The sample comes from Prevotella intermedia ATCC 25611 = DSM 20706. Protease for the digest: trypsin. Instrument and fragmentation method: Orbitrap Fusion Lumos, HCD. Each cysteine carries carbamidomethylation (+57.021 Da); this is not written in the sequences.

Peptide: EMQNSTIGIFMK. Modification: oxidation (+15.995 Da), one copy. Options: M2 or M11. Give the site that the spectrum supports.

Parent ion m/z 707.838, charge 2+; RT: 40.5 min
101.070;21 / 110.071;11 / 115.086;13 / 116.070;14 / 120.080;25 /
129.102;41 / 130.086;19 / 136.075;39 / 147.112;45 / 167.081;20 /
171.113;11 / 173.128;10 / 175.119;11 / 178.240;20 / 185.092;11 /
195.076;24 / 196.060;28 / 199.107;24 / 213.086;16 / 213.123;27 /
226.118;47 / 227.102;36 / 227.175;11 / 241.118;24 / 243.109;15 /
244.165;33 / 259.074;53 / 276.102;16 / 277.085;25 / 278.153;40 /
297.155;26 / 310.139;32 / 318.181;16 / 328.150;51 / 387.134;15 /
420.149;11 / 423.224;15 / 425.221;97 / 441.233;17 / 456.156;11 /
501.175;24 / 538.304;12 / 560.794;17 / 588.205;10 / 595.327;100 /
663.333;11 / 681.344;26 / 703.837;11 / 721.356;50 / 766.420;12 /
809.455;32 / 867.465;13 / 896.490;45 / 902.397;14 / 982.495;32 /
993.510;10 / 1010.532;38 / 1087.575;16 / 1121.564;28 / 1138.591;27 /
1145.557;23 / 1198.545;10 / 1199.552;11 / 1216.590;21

Placement on M2 fits y3 at 425.221, y5 at 595.327 and y8 at 896.490; placement on M11 does not. The modification is placed on M2, which gives EM(+15.99)QNSTIGIFMK.

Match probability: 99%
Peak assignments:
147.112  y1
278.153  y2
425.221  y3
538.304  y4
595.327  y5
809.455  y7
896.490  y8
1010.532  y9
1138.591  y10
277.085  b2
129.102  y1-18
130.086  y1-17
993.510  y9-17
1121.564  y10-17
560.794  y10-18^2
213.086  b2-64
259.074  b2-18
387.134  b3-18
501.175  b4-18
588.205  b5-18
171.113  int IG
243.109  int QN
276.102  int M(+15.99)Q
318.181  int GIF
101.070  imm Q
120.080  imm F